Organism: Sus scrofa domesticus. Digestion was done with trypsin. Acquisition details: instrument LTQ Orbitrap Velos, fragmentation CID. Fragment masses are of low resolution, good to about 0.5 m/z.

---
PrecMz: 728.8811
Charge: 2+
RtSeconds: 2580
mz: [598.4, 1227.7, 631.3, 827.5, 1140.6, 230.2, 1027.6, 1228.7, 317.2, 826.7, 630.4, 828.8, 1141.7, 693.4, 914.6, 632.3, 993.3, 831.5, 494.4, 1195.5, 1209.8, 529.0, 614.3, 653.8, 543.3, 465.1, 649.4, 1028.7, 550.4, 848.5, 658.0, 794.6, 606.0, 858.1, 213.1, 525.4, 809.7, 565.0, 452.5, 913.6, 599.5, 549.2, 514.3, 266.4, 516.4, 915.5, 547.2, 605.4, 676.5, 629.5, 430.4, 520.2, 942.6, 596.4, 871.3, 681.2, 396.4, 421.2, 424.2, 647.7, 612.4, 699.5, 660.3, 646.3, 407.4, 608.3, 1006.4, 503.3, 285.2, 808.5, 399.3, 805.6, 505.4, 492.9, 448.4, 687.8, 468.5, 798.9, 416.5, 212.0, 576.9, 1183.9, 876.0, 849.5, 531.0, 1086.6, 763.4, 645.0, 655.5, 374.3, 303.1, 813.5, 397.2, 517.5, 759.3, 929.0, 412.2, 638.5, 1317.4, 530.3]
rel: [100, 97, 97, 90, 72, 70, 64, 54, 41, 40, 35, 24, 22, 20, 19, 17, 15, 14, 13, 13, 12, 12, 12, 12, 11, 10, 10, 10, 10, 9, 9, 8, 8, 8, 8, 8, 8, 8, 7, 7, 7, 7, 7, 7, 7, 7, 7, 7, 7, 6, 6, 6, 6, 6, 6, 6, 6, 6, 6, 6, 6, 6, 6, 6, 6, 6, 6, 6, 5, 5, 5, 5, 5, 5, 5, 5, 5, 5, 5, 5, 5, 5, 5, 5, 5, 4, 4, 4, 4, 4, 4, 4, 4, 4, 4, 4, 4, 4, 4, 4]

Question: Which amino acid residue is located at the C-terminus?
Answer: Asparagine, symbol N.

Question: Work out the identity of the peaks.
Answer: 230.2 [y2], 317.2 [y3], 430.4 [y4], 543.3 [y5], 630.4 [y6], 826.7 [y8], 503.3 [b4], 631.3 [b5], 827.5 [b7], 914.6 [b8], 1027.6 [b9], 1140.6 [b10], 1227.7 [b11], 213.1 [y2-NH3], 525.4 [y5-H2O], 612.4 [y6-H2O], 808.5 [y8-H2O], 399.3 [b3-NH3], 614.3 [b5-NH3], 1209.8 [b11-H2O], 632.3 [b5 isotope], 915.5 [b8 isotope], 1028.7 [b9 isotope], 1141.7 [b10 isotope], 1228.7 [b11 isotope]

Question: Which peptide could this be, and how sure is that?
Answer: {"VRC(cam)SQPVSILSPN": 0.99}

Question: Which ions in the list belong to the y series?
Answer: y2, y3, y4, y5, y6 and y8.